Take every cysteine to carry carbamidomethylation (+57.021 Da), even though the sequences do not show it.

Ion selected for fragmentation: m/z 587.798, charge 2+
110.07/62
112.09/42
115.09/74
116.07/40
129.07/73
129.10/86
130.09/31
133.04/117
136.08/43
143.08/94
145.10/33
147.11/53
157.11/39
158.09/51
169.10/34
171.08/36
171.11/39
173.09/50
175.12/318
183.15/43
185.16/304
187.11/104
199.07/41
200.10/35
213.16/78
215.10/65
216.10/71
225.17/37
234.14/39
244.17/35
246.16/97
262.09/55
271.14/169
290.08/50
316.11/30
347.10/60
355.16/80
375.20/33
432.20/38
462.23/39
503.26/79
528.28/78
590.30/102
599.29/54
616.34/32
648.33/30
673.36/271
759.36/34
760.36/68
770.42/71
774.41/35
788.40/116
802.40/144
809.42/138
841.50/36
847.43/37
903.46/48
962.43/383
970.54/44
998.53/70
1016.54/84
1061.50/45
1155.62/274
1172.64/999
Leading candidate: IVCEGIQEAR
ID confidence: 0.99
Lower-ranked matches: none
Chemical formula: C48H83N15O17S
Calculated mass: 1173.5812 Da
Explained intensity: 34%
Backbone bonds with an ion: 9 of 9
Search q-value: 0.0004
Neutral mass: 1173.581 Da
Peak assignments:
962.43,y8
175.12,y1
185.16,a2
673.36,y6
802.40,y7
133.04,imm. C(cam)
246.16,y2
503.26,y4
213.16,b2
347.10,internal CEG
158.09,y1-NH3
1061.50,y9
112.09,imm. R-NH3
157.11,y1-H2O
375.20,y3
616.34,y5

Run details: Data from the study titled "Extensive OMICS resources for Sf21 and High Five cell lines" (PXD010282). The study covers Spodoptera frugiperda and Trichoplusia ni. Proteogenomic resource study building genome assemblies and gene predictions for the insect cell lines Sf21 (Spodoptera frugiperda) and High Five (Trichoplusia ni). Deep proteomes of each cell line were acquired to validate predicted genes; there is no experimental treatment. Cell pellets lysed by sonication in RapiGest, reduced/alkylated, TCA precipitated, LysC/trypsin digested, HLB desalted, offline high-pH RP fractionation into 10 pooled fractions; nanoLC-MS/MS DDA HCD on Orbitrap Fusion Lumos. Conditions of this sample: strain: Sf21; material: cells; extract: tryptic peptides, high pH reversed-phase prefractionated; method: MaxQuant Andromeda peak list, HCD FTMS. Proteins were proteolysed with trypsin. The peak lists were processed by MaxQuant, which moves fragments of known charge to their 1+ m/z.